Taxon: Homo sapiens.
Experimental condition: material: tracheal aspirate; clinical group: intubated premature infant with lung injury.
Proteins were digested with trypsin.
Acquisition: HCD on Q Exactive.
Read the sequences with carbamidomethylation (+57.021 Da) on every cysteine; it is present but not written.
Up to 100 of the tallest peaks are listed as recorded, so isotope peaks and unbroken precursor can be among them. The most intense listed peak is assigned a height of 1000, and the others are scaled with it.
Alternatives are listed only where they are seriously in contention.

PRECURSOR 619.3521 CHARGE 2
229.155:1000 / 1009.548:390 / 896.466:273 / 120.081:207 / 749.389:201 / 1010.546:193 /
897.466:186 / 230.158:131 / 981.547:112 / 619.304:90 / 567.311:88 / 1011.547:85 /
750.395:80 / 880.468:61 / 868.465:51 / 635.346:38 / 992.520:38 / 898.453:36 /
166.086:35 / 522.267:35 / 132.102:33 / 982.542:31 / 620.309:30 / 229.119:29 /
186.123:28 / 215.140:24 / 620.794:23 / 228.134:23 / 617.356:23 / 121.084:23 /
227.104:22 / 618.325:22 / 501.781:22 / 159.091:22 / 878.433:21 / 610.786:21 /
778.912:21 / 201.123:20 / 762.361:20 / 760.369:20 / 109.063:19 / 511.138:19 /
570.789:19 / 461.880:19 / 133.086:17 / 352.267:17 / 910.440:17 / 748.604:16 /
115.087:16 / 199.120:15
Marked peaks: 132.10 is y1, 229.16 is y2, 522.27 is b5, 635.35 is b6, 749.39 is b7, 896.47 is b8, 1009.55 is b9, 992.52 is b9-NH3, 868.47 is a8, 981.55 is a9, 228.13 is LN internal, 120.08 is F immonium, 121.08 is F immonium iso1, 230.16 is y2 iso1, 750.40 is b7 iso1, 897.47 is b8 iso1, 982.54 is a9 iso1, 1010.55 is b9 iso1, 1011.55 is b9 iso2
Match: HLGDVLNFLPL (confident)
Mods: none; Chemical formula: C59H92N14O15; Intensity explained: 79%; Backbone bonds with an ion: 6 of 10; Source protein: Complement C2 (C2, P06681); Organism: Homo sapiens; Cleavage: one end was not made by the enzyme; Order not fixed by the main ion series: H1-V5